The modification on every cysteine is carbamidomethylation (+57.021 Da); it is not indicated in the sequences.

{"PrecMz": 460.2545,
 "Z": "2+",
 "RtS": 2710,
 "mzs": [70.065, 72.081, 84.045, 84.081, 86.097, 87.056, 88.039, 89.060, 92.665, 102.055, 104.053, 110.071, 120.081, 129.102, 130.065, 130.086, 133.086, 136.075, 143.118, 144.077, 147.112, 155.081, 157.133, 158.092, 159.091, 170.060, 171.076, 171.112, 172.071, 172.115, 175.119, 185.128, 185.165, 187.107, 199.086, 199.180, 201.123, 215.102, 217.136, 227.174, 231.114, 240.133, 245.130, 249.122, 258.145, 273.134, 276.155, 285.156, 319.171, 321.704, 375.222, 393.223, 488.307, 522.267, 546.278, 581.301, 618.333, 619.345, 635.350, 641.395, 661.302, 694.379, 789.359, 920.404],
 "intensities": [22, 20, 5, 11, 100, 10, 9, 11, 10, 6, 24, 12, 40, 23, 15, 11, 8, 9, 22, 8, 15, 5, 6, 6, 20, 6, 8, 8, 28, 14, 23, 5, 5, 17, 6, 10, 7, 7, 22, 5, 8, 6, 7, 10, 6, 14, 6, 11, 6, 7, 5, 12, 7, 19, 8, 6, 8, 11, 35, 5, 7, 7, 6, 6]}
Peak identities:
84.045  imm E-H2O
86.097  imm L/I
87.056  a1
102.055  imm E
120.081  imm F
144.077  a2
158.092  y1-NH3
172.071  b2
175.119  y1
285.156  b3
393.223  y3
522.267  y4
635.350  y5
Assignment: NGIIEAFR, near certain, 98%
Monoisotopic mass: 918.4923 Da
Precursor mass error: +2.3 ppm
Source protein: Cornulin (CRNN, Q9UBG3)
Residues: 9-16
Residues the ladder does not order: N1-G2, A6-F7

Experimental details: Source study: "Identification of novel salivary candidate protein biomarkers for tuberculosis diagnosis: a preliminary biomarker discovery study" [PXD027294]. Sample: Homo sapiens. Sample details: material: saliva. The protease here was trypsin. Fragmentation: HCD; instrument: Q Exactive.